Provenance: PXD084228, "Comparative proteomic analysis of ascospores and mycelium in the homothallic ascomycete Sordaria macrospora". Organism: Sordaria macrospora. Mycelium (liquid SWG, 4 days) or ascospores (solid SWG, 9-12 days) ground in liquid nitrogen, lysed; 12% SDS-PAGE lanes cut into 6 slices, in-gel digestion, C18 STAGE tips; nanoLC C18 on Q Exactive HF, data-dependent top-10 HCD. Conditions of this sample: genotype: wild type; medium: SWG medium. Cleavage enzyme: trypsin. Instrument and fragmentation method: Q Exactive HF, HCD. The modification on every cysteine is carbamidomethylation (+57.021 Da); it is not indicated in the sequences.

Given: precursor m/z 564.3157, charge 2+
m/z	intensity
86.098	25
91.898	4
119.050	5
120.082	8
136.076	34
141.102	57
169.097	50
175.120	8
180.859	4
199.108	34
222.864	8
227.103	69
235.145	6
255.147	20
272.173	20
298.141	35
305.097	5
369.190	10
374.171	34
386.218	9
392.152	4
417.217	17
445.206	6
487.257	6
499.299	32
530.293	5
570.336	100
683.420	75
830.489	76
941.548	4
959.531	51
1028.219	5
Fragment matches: 86.098 imm L/I, 120.082 imm F, 141.102 a2, 169.097 b2, 175.120 y1, 199.108 int PE-CO, 227.103 int PE, 255.147 y2-NH3, 272.173 y2, 298.141 b3, 369.190 y3-NH3, 374.171 int PEF, 386.218 y3, 417.217 a4, 445.206 b4, 487.257 int PEFL, 499.299 y4, 570.336 y5, 683.420 y6, 830.489 y7, 959.531 y8
Rank 1: APEFLALNPR (prob. 0.99)
Elemental formula: C52H82N14O14 | Calculated monoisotopic mass: 1126.6135 Da | Mass error: +3.0 ppm | Backbone bonds with an ion: 8 of 9 | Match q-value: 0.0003 | From protein: Glutathione S-transferase (SMACR_01241, A0A8S8ZHI3) | Location: 115-124 | Neutral mass: 1126.617 Da | Order not shown by the fragments: A1-P2